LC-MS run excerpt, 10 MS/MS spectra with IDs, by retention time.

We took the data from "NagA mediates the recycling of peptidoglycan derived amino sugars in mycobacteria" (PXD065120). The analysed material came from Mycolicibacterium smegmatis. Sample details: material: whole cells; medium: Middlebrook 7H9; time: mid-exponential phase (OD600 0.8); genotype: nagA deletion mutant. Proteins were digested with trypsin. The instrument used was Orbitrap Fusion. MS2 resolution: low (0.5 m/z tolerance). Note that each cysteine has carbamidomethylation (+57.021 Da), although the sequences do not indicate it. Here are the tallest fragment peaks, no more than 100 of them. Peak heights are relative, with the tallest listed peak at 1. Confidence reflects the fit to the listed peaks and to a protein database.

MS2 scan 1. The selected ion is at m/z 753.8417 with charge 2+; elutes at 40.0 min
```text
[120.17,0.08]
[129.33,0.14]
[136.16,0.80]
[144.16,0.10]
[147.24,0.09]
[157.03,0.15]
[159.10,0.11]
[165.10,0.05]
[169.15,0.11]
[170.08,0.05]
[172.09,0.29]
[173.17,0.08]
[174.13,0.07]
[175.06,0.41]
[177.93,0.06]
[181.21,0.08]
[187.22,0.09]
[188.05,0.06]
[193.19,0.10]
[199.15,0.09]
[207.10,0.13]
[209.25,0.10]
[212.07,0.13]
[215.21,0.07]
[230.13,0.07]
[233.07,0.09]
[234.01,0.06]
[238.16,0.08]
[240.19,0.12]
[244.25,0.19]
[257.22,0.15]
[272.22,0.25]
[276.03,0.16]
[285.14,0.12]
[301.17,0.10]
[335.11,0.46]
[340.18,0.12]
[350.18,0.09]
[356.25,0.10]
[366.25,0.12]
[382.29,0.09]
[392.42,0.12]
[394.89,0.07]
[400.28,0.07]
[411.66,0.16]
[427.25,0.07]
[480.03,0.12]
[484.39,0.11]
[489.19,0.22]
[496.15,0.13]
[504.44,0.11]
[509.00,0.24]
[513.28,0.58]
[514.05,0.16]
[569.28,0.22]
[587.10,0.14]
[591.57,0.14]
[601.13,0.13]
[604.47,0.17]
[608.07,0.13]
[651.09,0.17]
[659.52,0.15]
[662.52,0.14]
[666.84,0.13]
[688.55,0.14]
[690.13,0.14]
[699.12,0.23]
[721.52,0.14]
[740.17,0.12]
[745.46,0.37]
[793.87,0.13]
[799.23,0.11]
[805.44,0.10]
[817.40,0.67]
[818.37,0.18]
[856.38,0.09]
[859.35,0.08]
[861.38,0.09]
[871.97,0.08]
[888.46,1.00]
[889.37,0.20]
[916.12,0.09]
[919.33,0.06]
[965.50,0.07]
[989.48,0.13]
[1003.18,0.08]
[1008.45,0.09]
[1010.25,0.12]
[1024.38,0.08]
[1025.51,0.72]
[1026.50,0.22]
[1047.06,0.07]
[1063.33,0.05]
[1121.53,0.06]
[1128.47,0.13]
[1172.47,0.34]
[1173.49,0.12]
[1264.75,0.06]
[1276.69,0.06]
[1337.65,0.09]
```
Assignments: y(1) +R at 175.06, y(4) +SSF at 496.15, y(7) +GTY at 817.40, y(8) +A at 888.46, y(9) +H at 1025.51, y(9)^2 at 513.28, y(10) +F at 1172.47, b(2) +NG at 172.09, b(3) +Y at 335.11, y(1)-H2O at 157.03, y(7)-H2O^2 at 400.28, y(9)-NH3 at 1008.45, a(2) at 144.16, immonium F at 120.17, immonium Y at 136.16, y(7)+i at 818.37, y(8)+i at 889.37, y(9)+i at 1026.50, y(10)+i at 1173.49
Hits:
1) NGYFHAGTYSSFR | 99%

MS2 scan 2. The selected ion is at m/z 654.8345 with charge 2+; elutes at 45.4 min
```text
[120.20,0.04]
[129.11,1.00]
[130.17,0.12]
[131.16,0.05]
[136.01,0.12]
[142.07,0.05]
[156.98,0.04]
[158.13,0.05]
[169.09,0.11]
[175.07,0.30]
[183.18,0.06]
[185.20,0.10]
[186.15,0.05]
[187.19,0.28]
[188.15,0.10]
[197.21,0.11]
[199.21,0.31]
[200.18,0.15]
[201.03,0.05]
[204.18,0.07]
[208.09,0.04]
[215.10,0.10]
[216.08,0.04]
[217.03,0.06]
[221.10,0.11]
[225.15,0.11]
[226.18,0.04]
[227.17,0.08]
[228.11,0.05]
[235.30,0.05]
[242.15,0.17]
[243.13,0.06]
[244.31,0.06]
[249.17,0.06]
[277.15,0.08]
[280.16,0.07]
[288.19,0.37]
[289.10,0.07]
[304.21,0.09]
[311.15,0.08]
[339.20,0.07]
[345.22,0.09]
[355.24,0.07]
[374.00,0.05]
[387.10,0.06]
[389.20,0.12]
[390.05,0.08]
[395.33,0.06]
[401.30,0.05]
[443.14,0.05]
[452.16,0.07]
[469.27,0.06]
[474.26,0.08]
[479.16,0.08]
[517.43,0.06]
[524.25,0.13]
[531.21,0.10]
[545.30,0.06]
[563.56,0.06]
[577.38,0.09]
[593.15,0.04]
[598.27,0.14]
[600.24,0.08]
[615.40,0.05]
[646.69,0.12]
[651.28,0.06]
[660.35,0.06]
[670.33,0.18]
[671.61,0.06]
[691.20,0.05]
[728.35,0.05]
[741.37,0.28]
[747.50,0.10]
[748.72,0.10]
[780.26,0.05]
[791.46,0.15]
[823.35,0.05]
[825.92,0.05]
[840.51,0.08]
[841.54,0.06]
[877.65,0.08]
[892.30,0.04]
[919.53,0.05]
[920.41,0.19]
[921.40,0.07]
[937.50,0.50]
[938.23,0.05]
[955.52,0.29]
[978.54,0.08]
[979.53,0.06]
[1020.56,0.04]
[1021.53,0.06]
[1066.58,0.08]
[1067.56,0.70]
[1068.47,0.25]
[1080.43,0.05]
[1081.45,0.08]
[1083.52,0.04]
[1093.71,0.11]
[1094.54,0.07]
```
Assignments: y(1) +R at 175.07, y(7) at 791.46, y(9) +EF at 1067.56, y(10)^2 +K at 598.27, b(2) +IK at 242.15, y(1)-NH3 at 158.13, y(2)-H2O at 288.19, y(5)-H2O at 545.30, y(8)-H2O at 920.41, b(2)-NH3 at 225.15, b(5)-H2O at 615.40, b(6)-H2O at 728.35, immonium F at 120.20, y(9)+i at 1068.47
Hits:
1) IKEFDIDAAMR | 98%

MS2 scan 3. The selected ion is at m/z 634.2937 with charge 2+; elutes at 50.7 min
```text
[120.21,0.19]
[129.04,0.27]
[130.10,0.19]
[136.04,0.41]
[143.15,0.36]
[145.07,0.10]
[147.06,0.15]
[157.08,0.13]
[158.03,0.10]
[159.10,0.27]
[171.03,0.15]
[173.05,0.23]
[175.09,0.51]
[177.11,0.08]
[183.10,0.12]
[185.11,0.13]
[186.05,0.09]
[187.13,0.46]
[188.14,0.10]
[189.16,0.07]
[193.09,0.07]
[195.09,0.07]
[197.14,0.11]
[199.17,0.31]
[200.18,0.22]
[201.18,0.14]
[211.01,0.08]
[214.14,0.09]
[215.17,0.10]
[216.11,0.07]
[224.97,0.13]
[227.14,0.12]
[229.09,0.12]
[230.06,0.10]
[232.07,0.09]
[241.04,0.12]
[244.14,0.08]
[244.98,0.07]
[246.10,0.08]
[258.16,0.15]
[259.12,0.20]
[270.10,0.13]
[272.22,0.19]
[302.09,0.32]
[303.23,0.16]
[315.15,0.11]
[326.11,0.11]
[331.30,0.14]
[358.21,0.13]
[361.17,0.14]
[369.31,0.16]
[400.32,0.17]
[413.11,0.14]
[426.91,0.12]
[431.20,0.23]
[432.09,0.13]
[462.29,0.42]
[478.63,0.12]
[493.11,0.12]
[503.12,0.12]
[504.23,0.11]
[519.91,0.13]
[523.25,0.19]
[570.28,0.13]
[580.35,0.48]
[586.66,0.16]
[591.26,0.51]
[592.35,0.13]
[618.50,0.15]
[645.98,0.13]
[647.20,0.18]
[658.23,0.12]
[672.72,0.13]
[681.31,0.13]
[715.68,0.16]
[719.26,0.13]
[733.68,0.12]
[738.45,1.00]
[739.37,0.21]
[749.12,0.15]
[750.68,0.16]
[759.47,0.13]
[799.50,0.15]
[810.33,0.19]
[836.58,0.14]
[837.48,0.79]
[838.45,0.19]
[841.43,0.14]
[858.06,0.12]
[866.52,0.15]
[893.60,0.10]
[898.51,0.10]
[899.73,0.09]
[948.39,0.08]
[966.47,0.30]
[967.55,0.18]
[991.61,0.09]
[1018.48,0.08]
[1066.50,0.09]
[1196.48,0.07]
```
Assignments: y(1) +R at 175.09, y(3) +SV at 361.17, y(4) +T at 462.29, y(5) +E at 591.26, y(6) +F at 738.45, y(7) +V at 837.48, y(8) +E at 966.47, b(2) +DG at 173.05, b(3) +E at 302.09, b(4) +E at 431.20, y(1)-H2O at 157.08, b(4)-H2O at 413.11, a(2) at 145.07, immonium F at 120.21, y(5)+i at 592.35, y(6)+i at 739.37, y(7)+i at 838.45, y(8)+i at 967.55
Hits:
1) DGEEVFETSVR | 99%

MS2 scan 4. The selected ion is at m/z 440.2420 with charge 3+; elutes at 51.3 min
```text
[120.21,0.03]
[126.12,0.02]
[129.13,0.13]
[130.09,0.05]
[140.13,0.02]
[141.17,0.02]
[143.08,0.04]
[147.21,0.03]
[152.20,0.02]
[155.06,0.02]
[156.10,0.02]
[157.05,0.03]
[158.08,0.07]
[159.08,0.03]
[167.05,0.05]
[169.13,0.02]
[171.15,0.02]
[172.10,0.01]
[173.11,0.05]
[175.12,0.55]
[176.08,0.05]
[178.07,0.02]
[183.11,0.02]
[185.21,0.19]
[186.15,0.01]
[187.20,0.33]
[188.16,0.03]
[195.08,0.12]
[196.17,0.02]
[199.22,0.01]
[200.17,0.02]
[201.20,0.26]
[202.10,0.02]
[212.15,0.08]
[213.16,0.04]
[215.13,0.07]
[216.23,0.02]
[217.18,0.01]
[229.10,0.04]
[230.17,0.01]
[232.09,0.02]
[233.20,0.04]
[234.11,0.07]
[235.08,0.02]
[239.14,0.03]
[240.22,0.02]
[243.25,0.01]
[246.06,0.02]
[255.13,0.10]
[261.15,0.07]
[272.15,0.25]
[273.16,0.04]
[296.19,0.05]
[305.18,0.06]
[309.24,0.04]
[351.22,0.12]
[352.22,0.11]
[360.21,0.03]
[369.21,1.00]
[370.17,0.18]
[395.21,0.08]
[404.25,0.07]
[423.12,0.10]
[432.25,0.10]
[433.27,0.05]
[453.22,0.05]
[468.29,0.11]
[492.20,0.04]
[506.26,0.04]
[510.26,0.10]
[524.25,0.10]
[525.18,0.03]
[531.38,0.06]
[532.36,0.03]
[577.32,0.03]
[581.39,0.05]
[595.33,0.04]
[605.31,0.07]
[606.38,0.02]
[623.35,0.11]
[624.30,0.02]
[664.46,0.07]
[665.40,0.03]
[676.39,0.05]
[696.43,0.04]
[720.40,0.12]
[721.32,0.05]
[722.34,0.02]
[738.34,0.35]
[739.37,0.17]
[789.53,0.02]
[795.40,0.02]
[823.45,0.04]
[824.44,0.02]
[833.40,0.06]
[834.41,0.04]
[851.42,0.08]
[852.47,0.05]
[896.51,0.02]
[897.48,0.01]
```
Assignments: y(1) +R at 175.12, y(2) +P at 272.15, y(3) +P at 369.21, y(3)^2 at 185.21, y(4) +V at 468.29, y(5) +L at 581.39, y(6) +D at 696.43, y(7) +V at 795.40, y(8) +T at 896.51, b(2) +DL at 229.10, b(4) +GH at 423.12, b(5) +T at 524.25, b(6) +V at 623.35, b(7) +D at 738.34, b(8) +L at 851.42, y(1)-NH3 at 158.08, y(2)-NH3 at 255.13, y(3)-H2O at 351.22, b(5)-H2O at 506.26, b(6)-H2O at 605.31, b(7)-H2O at 720.40, a(2) at 201.20, y(3)+i at 370.17, b(5)+i at 525.18, b(6)-H2O+i at 606.38, b(6)+i at 624.30, b(7)-H2O+i at 721.32, b(7)+i at 739.37, b(8)+i at 852.47, y(8)+i at 897.48
Hits:
1) DLGHTVDLVPPR | 99%

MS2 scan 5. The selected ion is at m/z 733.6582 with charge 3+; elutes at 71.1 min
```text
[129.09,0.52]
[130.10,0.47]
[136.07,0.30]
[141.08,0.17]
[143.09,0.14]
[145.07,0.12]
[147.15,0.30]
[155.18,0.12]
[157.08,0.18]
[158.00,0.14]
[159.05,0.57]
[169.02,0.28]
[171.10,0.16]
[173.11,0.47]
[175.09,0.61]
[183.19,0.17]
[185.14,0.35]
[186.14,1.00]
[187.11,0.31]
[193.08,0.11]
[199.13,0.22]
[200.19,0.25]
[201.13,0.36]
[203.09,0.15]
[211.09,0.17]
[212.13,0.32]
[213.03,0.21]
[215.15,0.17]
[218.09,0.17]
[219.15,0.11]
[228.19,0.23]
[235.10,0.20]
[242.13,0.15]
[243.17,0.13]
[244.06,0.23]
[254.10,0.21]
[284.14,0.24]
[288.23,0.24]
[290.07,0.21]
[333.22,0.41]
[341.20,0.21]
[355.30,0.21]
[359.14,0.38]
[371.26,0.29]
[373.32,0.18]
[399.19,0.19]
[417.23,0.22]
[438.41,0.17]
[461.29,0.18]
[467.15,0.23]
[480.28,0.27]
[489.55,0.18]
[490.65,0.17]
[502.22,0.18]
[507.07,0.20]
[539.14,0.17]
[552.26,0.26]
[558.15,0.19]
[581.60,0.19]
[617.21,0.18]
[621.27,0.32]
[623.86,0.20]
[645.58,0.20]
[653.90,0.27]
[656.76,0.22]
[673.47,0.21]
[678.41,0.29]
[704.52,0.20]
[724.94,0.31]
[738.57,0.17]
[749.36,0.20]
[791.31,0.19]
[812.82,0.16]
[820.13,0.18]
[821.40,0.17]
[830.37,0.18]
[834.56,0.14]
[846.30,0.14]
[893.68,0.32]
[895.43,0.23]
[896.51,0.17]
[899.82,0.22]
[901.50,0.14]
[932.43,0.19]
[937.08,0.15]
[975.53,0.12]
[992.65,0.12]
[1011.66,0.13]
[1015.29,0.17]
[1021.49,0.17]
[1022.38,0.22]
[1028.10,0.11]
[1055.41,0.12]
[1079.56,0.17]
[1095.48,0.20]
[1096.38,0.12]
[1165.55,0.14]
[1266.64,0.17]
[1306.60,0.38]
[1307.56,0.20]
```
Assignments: y(1) +K at 147.15, y(2) +A at 218.09, y(3)^2 +F at 183.19, y(4) +D at 480.28, y(7) +YDH at 895.43, y(9) +AE at 1095.48, y(11) +PN at 1306.60, y(11)^2 at 653.90, y(13)^2 +AA at 724.94, b(2) +AN at 186.14, b(3) +F at 333.22, y(1)-H2O at 129.09, y(2)-H2O at 200.19, y(2)-NH3 at 201.13, immonium Y at 136.07, immonium W at 159.05, y(7)+i at 896.51, y(9)+i at 1096.38, y(11)+i at 1307.56
Hits:
1) ANFMWTAAPNAEYDHDFAK | 99%

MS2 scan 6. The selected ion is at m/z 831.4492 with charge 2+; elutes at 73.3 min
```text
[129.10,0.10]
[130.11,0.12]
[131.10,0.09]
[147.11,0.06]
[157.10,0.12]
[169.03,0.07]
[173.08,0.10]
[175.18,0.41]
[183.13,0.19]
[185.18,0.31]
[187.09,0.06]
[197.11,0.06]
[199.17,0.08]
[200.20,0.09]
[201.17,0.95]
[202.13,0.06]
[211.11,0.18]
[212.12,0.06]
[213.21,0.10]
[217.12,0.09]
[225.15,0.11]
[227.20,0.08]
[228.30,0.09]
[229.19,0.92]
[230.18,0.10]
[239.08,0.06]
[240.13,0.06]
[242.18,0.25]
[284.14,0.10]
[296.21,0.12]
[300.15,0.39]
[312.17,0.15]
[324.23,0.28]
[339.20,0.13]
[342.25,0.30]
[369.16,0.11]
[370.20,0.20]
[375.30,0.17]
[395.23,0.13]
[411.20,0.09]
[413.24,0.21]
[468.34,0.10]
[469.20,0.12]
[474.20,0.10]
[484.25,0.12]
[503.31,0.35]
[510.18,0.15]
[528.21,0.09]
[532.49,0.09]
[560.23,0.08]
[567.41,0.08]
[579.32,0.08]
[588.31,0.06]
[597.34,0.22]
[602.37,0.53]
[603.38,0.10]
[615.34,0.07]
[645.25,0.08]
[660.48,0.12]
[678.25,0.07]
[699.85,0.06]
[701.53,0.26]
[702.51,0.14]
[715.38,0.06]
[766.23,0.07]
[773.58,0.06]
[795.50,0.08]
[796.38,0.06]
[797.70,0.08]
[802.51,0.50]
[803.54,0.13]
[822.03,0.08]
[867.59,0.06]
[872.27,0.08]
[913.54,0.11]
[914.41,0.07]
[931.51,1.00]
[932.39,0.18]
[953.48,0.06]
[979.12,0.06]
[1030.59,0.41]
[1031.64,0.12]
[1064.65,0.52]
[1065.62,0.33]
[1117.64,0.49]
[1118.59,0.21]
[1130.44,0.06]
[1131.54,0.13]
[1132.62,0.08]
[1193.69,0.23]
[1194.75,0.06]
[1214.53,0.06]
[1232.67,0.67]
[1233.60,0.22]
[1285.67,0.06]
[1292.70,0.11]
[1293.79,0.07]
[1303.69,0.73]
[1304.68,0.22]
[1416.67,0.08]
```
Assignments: y(1) +R at 175.18, y(3) +WI at 474.20, y(4) +W at 660.48, y(5) +L at 773.58, y(7)^2 +GH at 484.25, y(8) +P at 1064.65, y(9) +E at 1193.69, y(9)^2 at 597.34, y(10) +V at 1292.70, b(2) +LQ at 242.18, b(3) +Q at 370.20, b(4) +V at 469.20, y(1)-H2O at 157.10, b(2)-NH3 at 225.15, b(6)-NH3 at 678.25, a(3) at 342.25, y(8)+i at 1065.62, y(9)+i at 1194.75, y(10)+i at 1293.79
Hits:
1) LQQVEPGHLWWIR | 99%

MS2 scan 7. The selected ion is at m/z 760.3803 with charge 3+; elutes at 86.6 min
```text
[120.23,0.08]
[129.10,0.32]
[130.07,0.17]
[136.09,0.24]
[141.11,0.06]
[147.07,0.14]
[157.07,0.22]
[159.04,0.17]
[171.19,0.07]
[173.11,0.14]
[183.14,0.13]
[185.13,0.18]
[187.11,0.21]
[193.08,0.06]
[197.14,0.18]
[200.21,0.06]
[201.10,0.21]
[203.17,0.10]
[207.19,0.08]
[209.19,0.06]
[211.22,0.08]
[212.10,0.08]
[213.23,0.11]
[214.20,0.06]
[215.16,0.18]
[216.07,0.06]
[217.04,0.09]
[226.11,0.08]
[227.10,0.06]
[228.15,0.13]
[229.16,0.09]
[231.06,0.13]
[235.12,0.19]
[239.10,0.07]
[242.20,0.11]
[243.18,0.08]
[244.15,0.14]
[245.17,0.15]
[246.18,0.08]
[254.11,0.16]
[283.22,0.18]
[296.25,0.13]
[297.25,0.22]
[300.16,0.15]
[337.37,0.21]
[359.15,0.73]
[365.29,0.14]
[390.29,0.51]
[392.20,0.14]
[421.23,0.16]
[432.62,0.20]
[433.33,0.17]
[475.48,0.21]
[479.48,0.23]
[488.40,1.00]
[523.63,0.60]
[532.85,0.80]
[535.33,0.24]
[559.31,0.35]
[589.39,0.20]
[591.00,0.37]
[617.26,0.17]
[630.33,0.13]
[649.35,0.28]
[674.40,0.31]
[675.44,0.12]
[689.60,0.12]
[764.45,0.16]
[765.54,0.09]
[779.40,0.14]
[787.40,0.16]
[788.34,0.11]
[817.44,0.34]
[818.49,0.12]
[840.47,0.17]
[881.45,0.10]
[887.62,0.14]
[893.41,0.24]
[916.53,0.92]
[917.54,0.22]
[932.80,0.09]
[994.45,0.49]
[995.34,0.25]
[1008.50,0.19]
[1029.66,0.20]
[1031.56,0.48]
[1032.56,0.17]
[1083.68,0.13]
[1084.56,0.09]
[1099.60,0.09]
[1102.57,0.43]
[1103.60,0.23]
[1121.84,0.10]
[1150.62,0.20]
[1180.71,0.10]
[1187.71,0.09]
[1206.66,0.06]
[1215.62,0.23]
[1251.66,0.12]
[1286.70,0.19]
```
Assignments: y(4) at 488.40, y(5) +A at 559.31, y(6) +D at 674.40, y(7) +L at 787.40, y(8) +E at 916.53, y(9) +D at 1031.56, y(10) +A at 1102.57, y(11) +L at 1215.62, y(12) +A at 1286.70, b(2) +SR at 244.15, b(3) +D at 359.15, b(5)^2 +PH at 297.25, b(7) +AD at 779.40, b(7)^2 at 390.29, b(10)^2 +LTA at 532.85, b(11)^2 +L at 589.39, b(2)-H2O at 226.11, b(17)-H2O^2 at 887.62, y(6)+i at 675.44, y(7)+i at 788.34, y(8)+i at 917.54, y(9)+i at 1032.56, y(10)+i at 1103.60
Hits:
1) SRDPHADLTALADELDAEALR | 99%

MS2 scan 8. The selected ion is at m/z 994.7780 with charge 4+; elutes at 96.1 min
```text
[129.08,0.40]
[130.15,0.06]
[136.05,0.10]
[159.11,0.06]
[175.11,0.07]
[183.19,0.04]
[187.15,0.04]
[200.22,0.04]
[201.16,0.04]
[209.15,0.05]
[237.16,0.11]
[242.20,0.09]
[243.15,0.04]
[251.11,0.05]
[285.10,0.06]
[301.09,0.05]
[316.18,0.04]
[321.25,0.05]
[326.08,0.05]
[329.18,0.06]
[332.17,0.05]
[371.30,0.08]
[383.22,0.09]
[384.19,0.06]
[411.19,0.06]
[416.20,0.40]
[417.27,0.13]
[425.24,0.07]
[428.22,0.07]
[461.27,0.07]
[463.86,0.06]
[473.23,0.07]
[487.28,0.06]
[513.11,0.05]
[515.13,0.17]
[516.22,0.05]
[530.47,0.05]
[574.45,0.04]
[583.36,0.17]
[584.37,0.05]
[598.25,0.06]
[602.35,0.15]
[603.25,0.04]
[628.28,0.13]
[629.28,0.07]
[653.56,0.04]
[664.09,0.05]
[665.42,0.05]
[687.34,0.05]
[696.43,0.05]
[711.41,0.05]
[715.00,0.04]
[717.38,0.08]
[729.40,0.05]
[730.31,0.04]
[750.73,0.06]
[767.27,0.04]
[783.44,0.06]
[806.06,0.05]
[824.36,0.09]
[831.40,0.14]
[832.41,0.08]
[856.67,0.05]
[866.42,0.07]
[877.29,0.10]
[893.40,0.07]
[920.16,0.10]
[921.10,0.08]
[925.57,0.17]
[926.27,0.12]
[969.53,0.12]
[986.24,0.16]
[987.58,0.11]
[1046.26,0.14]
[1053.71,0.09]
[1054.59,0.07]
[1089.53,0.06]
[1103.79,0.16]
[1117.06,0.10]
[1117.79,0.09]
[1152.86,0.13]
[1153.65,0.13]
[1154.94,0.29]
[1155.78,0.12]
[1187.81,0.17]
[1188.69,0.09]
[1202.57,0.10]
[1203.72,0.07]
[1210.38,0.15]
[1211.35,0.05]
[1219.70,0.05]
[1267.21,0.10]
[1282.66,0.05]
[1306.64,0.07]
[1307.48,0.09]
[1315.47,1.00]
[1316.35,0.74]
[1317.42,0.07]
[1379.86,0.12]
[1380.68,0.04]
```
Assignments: y(1) +R at 175.11, y(5)^2 at 237.16, y(6) +E at 602.35, y(7) +D at 717.38, y(8) +N at 831.40, y(19)^2 at 1053.71, y(21)^2 +VV at 1152.86, y(22)^2 +D at 1210.38, y(24)^2 +PL at 1315.47, y(24)^3 at 877.29, y(30)^3 at 1117.06, y(31)^3 +L at 1154.94, y(32)^3 +V at 1187.81, b(3) +MFH at 416.20, b(4) +V at 515.13, b(5) +L at 628.28, b(6) +T at 729.40, b(10) at 1219.70, b(6)-H2O at 711.41, b(7)-H2O at 824.36, b(8)-H2O at 925.57, a(2) at 251.11, a(4) at 487.28, y(25)^3 or b(24)-H2O^3 at 920.16, immonium Y at 136.05, immonium W at 159.11, b(3)+i at 417.27, b(4)+i at 516.22, y(6)+i at 603.25, b(5)+i at 629.28, y(8)+i at 832.41
Hits:
1) MFHVLTLTYLKPLDVVDQTRPAHVAWLNDEVAAGR | 99%

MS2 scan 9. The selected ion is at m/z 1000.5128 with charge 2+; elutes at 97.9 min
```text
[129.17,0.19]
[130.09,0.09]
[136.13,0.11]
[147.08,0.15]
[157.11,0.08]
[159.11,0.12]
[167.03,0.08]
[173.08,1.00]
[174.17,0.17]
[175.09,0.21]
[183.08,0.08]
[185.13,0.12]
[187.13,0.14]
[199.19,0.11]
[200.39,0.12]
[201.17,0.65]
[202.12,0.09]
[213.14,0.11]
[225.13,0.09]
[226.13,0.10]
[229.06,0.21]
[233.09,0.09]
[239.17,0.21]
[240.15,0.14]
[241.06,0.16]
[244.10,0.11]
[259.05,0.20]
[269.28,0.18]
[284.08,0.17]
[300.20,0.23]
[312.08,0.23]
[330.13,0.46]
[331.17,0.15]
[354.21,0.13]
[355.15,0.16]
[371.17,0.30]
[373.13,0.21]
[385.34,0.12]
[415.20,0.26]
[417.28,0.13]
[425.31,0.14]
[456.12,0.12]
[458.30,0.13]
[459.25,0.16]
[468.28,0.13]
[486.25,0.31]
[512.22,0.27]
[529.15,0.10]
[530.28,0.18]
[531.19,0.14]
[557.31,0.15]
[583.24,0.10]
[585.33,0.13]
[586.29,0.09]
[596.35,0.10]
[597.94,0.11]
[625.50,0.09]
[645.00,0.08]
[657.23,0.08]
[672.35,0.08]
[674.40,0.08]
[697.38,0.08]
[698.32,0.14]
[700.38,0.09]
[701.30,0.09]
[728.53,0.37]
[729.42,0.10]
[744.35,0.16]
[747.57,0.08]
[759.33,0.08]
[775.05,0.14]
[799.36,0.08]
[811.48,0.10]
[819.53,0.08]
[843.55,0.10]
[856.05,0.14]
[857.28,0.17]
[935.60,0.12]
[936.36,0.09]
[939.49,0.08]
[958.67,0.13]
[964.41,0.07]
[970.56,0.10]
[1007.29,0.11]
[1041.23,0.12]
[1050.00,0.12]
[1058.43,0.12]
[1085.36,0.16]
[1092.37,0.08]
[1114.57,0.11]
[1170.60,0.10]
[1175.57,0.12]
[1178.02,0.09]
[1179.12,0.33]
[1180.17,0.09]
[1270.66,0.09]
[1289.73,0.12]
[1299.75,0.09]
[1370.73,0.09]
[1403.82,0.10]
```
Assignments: y(1) +R at 175.09, y(6) at 728.53, y(7) +D at 843.55, y(8) +D at 958.67, y(10) +IV at 1170.60, y(11) +E at 1299.75, y(12) +A at 1370.73, b(2) +GV at 157.11, b(3) +S at 244.10, b(6) +IDG at 529.15, b(8) +TA at 701.30, b(3)-H2O at 226.13, a(2) at 129.17, y(6)+i at 729.42
Hits:
1) GVSIDGTAEIVDDPETLLR | 90%

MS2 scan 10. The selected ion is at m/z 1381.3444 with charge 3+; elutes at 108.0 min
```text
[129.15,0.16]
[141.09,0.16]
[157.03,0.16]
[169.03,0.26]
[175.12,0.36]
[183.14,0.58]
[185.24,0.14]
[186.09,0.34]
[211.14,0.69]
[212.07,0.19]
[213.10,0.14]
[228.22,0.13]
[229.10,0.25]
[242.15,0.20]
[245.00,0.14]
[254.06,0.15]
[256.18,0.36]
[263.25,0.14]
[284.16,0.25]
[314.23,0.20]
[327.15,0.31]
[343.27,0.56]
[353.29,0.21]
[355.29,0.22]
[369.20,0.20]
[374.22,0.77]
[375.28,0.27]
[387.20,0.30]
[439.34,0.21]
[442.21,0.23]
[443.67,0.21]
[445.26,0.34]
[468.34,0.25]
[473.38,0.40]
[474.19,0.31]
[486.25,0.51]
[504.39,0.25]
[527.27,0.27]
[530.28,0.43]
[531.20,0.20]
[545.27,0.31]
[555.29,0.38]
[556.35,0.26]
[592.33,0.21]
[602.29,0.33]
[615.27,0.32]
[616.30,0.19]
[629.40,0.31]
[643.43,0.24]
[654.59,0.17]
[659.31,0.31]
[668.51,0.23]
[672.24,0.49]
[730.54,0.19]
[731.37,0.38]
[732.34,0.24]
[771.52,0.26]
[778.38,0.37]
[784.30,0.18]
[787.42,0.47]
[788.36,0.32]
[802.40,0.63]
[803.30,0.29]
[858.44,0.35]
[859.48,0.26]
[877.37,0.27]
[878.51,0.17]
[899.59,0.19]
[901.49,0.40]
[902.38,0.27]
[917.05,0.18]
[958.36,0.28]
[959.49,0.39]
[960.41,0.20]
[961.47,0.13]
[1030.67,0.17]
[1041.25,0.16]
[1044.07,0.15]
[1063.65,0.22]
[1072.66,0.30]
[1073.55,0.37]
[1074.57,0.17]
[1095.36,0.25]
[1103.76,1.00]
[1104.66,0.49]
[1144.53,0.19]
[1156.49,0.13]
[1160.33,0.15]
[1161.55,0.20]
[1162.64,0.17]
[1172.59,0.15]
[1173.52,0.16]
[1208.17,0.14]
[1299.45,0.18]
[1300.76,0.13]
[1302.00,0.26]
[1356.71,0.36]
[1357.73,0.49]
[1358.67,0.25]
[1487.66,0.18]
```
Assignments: y(4) at 504.39, y(10) at 1161.55, y(19)^2 at 1103.76, y(20)^2 +I at 1160.33, y(23)^2 +GLL at 1302.00, b(2) +VG at 157.03, b(3) +V at 256.18, b(4) +P at 353.29, b(6) +IY at 629.40, b(11) at 1156.49, y(10)-NH3 at 1144.53, a(3) at 228.22, a(2) or y(1)-H2O at 129.15, y(10)+i at 1162.64
Hits:
1) VGVPIYVEEAVLAEAGLLIPDENDEEESGTVREDEVEK | 90%